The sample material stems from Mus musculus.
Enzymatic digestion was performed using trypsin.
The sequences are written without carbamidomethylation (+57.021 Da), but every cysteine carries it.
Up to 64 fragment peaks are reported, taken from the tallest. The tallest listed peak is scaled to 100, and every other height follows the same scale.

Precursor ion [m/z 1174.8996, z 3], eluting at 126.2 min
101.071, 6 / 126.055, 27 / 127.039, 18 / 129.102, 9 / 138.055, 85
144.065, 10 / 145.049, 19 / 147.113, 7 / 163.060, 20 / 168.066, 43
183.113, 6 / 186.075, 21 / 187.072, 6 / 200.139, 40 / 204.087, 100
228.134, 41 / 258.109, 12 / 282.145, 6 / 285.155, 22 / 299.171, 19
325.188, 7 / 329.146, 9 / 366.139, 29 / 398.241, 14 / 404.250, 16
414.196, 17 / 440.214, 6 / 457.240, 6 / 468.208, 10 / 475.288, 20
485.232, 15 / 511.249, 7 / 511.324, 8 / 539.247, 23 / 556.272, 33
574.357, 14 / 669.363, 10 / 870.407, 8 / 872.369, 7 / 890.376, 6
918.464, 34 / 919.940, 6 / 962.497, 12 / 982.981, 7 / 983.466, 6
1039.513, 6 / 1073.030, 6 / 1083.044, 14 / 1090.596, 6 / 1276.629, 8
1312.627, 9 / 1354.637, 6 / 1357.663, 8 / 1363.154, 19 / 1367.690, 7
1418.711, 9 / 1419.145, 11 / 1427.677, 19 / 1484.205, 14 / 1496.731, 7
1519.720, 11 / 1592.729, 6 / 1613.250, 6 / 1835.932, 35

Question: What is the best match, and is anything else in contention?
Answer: NLADAAIETNTEDSLEPELENYKCEVVAGSLK
Est. probability: 0.99

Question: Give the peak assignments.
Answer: 129.102 y1-H2O; 147.113 y1; 187.072 int. AD; 200.139 a2; 228.134 b2; 258.109 int. ADA; 282.145 b3-NH3; 299.171 b3; 329.146 int. ADAA; 404.250 y4; 414.196 b4; 457.240 a5; 468.208 b5-NH3; 475.288 y5; 485.232 b5; 539.247 b6-NH3; 556.272 b6; 574.357 y6; 669.363 b7; 918.464 y16^2; 962.497 y9; 982.981 y17^2; 1039.513 y18^2; 1083.044 y19^2; 1090.596 y10; 1312.627 y23^2; 1354.637 y24-NH3^2; 1363.154 y24^2; 1367.690 y12; 1419.145 y25-NH3^2; 1427.677 y25^2; 1484.205 y26^2; 1496.731 y13; 1519.720 y27^2; 1835.932 y16

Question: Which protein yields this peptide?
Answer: von Willebrand factor A domain-containing protein 8 (Vwa8, Q8CC88), residues 700 to 731.

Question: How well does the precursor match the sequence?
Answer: The error is +1.4 ppm relative to the theoretical m/z of 1174.8979.

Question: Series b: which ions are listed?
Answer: b2, b3, b4, b5, b6 and b7.

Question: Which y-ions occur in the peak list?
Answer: y1, y4, y5, y6, y9, y10, y12, y13, y16, y17, y18, y19, y23, y24, y25, y26 and y27.